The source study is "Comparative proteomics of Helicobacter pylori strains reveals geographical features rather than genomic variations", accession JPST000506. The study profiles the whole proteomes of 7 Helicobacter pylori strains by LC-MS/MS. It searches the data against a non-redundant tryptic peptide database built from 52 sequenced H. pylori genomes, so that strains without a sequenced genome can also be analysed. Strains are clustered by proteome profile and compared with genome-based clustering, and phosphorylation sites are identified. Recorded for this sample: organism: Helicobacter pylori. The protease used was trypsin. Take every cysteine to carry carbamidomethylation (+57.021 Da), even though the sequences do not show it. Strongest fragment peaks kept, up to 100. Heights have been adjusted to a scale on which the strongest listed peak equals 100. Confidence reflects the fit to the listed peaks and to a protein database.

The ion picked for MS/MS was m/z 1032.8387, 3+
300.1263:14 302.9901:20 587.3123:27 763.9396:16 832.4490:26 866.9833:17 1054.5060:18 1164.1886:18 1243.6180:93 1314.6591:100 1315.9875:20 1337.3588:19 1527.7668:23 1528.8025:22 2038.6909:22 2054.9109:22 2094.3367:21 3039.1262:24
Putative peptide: SIAYGIAQSCFNQGATLAFTYLNESLEK (uncertain)
Assigned peaks: {"y11+": 1314.6591, "y10+": 1243.6180, "b6-H2O+": 587.3123, "y7+": 832.4490, "y13+": 1528.8025}